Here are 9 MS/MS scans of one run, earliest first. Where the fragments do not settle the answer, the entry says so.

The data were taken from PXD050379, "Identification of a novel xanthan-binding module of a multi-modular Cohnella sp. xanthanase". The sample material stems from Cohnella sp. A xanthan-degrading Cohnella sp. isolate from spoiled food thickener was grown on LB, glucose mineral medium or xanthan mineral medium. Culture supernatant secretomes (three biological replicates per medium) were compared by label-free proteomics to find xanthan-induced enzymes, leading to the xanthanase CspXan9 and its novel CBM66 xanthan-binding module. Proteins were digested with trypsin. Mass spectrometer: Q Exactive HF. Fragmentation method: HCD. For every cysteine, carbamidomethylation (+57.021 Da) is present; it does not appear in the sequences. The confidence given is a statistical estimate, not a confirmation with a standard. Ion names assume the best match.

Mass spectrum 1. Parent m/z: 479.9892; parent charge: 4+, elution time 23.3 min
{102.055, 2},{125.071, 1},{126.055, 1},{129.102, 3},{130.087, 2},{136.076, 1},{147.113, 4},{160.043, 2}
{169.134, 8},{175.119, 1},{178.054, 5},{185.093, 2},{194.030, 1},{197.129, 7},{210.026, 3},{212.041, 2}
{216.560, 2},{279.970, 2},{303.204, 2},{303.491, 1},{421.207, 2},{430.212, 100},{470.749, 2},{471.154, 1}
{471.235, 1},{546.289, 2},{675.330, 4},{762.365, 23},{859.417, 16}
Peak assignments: no ion series assigned
Leading candidate: unassigned

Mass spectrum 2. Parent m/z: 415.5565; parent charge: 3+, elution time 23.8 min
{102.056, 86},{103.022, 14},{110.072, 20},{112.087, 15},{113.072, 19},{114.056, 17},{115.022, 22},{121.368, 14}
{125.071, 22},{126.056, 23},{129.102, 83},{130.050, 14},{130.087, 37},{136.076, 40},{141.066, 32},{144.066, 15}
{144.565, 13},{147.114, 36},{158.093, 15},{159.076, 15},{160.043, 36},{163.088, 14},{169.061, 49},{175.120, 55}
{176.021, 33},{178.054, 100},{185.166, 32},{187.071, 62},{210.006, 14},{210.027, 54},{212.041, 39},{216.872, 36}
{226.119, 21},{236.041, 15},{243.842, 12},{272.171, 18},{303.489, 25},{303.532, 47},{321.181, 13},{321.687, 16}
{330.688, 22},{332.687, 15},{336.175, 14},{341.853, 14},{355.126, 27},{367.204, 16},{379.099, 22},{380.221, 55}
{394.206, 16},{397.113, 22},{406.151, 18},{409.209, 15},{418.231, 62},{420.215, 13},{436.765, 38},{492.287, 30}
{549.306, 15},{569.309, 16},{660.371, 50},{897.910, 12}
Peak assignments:
* 102.056 = a1
* 129.102 = y1-H2O
* 130.087 = y1-NH3
* 147.114 = y1
* 159.076 = a2
* 169.061 = b2-H2O
* 187.071 = b2
* 321.181 = y3
* 321.687 = y6-H2O²⁺
* 330.688 = y6²⁺
* 355.126 = b4-H2O
* 380.221 = y7²⁺
* 418.231 = y4
* 436.765 = y8²⁺
* 492.287 = y9-H2O²⁺
* 549.306 = y11-H2O²⁺
* 660.371 = y6
Leading candidate: EGGELVNKPSSK
Confidence: 0.98
Chemical formula: C52H89N15O20 | Precursor mass error: +5.5 ppm | Matched intensity: 40%

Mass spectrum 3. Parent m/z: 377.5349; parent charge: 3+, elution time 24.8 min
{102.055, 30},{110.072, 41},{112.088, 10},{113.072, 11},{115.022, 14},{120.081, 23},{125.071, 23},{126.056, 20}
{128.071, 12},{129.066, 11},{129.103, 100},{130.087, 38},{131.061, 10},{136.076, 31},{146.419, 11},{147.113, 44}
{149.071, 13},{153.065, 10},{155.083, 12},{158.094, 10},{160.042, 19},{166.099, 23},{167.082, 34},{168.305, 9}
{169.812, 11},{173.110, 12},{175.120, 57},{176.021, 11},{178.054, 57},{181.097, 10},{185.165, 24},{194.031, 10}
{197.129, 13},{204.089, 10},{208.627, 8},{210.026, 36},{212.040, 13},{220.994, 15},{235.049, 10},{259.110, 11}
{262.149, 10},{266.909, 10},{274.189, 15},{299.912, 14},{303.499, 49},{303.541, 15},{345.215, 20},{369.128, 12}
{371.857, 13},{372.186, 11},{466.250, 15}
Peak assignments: no ion series assigned
Leading candidate: no confident match

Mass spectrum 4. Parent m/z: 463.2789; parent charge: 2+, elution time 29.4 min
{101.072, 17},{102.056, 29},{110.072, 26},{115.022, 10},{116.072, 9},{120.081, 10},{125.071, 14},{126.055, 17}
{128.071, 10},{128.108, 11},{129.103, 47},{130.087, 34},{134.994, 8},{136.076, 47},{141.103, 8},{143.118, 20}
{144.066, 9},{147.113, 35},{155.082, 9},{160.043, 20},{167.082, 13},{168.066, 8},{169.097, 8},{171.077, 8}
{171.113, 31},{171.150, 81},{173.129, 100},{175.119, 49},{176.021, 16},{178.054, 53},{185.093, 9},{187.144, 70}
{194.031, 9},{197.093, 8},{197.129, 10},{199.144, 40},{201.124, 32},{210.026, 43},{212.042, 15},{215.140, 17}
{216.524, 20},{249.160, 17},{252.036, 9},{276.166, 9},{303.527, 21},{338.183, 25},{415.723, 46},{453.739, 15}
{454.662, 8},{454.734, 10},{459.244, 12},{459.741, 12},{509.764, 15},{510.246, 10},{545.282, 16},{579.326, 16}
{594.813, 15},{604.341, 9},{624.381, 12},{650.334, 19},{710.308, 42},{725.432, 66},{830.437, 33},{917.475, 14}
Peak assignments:
* 110.072 = immonium H
* 129.103 = y1-H2O
* 130.087 = y1-NH3
* 147.113 = y1
* 173.129 = a2
* 201.124 = b2
* 624.381 = y6
* 725.432 = y7
Leading candidate: TVTGLAHVK
Confidence: 0.40

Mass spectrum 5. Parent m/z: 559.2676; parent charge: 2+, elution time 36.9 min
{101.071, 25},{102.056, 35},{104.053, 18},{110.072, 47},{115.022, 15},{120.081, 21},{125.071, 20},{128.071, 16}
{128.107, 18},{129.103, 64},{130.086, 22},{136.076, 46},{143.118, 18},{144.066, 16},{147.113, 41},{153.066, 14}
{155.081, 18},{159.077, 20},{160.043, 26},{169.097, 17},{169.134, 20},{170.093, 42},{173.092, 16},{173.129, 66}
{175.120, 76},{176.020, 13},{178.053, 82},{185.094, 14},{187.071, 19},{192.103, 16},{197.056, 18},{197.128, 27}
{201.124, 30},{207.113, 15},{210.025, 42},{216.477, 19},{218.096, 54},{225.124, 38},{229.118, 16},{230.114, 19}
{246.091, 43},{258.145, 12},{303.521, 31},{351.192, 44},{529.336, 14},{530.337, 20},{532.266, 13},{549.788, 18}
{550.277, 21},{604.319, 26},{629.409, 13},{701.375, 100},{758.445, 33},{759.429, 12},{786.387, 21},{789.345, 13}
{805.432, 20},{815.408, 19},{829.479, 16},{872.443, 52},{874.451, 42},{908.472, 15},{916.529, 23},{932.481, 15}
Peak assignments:
* 104.053 = immonium M
* 120.081 = immonium F
* 175.120 = y1
* 218.096 = a2
* 246.091 = b2
* 351.192 = y6²⁺
* 604.319 = y5
* 701.375 = y6
* 815.408 = y7
* 872.443 = y8
Leading candidate: NMGNPPFANR
Confidence: 0.85
Chemical formula: C47H72N16O14S | Precursor mass error: +6.4 ppm | Matched intensity: 25%

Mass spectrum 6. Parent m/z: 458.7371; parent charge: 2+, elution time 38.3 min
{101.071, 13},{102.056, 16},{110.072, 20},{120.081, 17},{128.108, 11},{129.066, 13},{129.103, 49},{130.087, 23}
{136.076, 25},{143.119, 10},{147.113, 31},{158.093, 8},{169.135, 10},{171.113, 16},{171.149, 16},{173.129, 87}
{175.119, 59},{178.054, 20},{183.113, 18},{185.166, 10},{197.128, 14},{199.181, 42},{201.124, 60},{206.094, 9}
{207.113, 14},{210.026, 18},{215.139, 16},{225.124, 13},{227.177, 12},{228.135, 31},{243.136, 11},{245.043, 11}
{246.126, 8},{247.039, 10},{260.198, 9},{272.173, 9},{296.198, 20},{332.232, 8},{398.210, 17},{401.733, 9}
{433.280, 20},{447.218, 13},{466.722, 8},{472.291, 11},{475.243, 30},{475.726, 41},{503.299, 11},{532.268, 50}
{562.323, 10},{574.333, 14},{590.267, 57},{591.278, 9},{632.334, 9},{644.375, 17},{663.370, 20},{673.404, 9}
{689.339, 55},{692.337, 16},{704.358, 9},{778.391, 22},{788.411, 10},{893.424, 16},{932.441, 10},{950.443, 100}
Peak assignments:
* 101.071 = a2
* 129.066 = b2
* 158.093 = y1-NH3
* 175.119 = y1
* 228.135 = b3
* 475.243 = y3
* 590.267 = y4
* 689.339 = y5
* 788.411 = y6
Leading candidate: GAVVDWNR
Confidence: 0.85
Chemical formula: C40H61N13O12 | Precursor mass error: +3.7 ppm | Matched intensity: 20%
Another precursor seems to contribute: LSIIGDDTETGKK (3+, m/z 459.58): y1 147.113, b2 201.124, y3 332.232, y4 433.280, y5 562.323, y6 663.370, y7 778.391, y8 893.424, y9 950.443

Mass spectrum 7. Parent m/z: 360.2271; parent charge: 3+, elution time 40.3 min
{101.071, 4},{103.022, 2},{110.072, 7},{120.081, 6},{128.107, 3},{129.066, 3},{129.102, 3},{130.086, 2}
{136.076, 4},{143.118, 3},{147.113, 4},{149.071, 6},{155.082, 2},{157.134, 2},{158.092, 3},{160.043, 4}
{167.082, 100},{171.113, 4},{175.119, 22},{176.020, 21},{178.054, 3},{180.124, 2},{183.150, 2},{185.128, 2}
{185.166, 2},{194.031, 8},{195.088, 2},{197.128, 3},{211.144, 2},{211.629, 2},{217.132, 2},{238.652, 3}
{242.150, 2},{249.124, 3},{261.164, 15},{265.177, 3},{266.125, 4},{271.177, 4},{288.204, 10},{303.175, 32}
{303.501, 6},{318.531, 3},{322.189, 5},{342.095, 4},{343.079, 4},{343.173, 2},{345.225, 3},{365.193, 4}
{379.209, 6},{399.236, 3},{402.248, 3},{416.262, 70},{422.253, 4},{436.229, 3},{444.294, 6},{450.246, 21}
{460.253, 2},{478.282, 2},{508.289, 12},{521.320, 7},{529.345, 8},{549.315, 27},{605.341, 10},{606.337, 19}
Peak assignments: no ion series assigned
Leading candidate: unidentified

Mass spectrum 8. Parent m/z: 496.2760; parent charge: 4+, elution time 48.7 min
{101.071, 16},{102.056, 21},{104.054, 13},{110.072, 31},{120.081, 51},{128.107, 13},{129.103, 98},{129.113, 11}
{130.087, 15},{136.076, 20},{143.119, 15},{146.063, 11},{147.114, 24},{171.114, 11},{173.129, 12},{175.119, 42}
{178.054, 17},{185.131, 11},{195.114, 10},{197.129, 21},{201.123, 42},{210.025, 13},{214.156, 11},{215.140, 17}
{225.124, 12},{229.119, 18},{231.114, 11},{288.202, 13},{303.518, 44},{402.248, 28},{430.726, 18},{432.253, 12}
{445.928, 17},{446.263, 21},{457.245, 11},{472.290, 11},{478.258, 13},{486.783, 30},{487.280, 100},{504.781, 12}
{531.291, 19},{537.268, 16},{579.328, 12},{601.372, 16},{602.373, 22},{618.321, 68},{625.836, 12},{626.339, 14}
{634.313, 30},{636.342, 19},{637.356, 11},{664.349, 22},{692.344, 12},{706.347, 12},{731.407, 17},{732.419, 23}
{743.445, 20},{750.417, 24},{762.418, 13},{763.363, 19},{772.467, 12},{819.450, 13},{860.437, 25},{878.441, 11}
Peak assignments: no ion series assigned
Leading candidate: unknown

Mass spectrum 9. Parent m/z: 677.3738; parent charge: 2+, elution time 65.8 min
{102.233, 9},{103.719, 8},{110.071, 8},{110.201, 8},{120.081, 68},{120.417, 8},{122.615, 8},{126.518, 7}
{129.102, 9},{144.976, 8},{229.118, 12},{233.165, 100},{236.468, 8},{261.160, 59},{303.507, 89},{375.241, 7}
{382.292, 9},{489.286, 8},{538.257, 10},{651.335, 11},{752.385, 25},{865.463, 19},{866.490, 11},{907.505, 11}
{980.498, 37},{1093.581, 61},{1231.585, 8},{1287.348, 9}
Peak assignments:
* 120.081 = immonium F
* 129.102 = y1-H2O
* 229.118 = int. LD
* 233.165 = a2
* 261.160 = b2
* 538.257 = y4
* 651.335 = y5
* 752.385 = y6
* 865.463 = y7
* 980.498 = y8
* 1093.581 = y9
Leading candidate: FLLDLTLDEFK
Confidence: 0.98
Chemical formula: C65H100N12O19 | Precursor mass error: +7.6 ppm | Matched intensity: 65%